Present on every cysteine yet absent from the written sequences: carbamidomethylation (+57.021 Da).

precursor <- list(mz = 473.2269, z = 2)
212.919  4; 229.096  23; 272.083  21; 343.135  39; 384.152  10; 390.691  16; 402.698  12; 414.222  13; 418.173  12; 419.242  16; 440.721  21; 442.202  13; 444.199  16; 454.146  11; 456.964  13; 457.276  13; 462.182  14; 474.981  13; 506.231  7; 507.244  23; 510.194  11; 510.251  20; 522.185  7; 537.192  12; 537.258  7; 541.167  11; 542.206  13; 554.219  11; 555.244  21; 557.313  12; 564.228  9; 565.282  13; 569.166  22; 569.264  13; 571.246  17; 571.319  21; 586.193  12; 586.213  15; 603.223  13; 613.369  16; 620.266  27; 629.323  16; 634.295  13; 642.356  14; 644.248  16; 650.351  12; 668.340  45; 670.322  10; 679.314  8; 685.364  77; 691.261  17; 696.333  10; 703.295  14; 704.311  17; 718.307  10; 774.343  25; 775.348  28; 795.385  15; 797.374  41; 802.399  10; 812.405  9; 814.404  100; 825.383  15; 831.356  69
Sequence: MENNNVPK (very strong, 99%)
Mods: none
Elemental formula: C38H64N12O14S
Monoisotopic mass: 944.4386 Da
Cleavages seen: 5 of 7
Taxon: Flavobacterium johnsoniae
Precursor neutral mass: 944.439 Da
Residues whose order the peaks leave open: V6-K8
Fragment ions: [(343.135, "internal NNN"), (442.202, "internal NNNV"), (457.276, "y4"), (571.319, "y5"), (586.193, "b5-NH3"), (603.223, "b5"), (668.340, "y6-NH3"), (685.364, "y6"), (797.374, "y7-NH3"), (814.404, "y7")]

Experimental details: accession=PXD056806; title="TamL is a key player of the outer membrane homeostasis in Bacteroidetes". Species: Flavobacterium johnsoniae. Experimental condition: medium: CYE medium. Protease for the digest: trypsin. Source instrument: timsTOF Pro.